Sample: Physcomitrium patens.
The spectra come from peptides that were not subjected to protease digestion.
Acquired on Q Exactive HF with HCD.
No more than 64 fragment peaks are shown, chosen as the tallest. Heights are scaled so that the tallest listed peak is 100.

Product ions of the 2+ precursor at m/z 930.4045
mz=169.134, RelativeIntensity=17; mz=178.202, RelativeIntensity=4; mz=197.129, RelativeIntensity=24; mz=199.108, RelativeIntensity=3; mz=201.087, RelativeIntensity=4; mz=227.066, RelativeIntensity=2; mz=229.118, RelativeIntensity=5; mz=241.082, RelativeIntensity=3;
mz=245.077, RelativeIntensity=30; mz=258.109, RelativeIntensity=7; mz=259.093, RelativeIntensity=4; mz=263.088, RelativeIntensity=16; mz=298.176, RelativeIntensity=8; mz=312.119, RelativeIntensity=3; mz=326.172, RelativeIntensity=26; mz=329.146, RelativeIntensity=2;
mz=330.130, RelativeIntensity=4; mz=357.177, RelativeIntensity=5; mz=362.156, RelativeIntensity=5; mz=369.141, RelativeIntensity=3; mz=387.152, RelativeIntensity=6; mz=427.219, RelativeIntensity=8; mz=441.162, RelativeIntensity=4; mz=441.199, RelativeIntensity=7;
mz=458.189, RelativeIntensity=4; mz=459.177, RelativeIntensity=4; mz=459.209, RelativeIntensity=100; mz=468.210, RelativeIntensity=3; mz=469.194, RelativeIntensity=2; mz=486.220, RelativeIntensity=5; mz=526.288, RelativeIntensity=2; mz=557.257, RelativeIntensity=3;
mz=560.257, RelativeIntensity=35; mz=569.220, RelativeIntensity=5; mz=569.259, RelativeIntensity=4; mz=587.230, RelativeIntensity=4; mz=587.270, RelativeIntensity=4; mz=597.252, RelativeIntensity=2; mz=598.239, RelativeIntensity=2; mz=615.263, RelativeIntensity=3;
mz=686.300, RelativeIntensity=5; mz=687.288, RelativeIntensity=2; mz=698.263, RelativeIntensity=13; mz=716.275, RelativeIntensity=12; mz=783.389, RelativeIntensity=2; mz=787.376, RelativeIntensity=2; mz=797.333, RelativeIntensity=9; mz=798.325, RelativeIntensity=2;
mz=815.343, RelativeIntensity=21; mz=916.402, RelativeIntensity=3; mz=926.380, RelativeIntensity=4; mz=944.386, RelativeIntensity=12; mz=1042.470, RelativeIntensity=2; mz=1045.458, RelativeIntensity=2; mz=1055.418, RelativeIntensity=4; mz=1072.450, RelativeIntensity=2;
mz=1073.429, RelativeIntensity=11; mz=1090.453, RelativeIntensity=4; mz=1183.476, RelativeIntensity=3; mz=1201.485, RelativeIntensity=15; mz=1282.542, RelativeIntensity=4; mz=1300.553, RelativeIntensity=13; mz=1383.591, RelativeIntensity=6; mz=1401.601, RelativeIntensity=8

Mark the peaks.
459.21	y4
560.26	y5
245.08	y2-H2O
326.17	internal PVE
197.13	internal PV
815.34	b7
169.13	internal PV-CO
263.09	y2
1201.49	b10
1300.55	b11
698.26	b6-H2O
944.39	b8
716.28	b6
1073.43	b9
797.33	b7-H2O
1401.60	b12
427.22	internal TPVE
298.18	internal VTP
258.11	internal EQ
441.20	y4-H2O
1383.59	b12-H2O
387.15	internal EQE
486.22	internal EQEV
229.12	internal EV
569.22	b5-H2O
362.16	y3
357.18	internal QEV
587.23	b5
1282.54	b11-H2O
201.09	internal EA
1055.42	b9-H2O
441.16	b4-H2O
458.19	internal EAEQ
330.13	b3
259.09	b2
926.38	b8-H2O
459.18	b4
312.12	b3-H2O
369.14	internal EQE-H2O
1183.48	b10-H2O
199.11	internal TP
241.08	b2-H2O
329.15	internal AEQ

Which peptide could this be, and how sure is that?
EEAEQEVEEQVTPVED, probability 99%

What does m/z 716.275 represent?
m/z 716.275 = b6; the first 6 residues (EEAEQE), charge 1+.

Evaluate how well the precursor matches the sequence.
Calculation gives m/z 930.4051, hence an error of -0.6 ppm.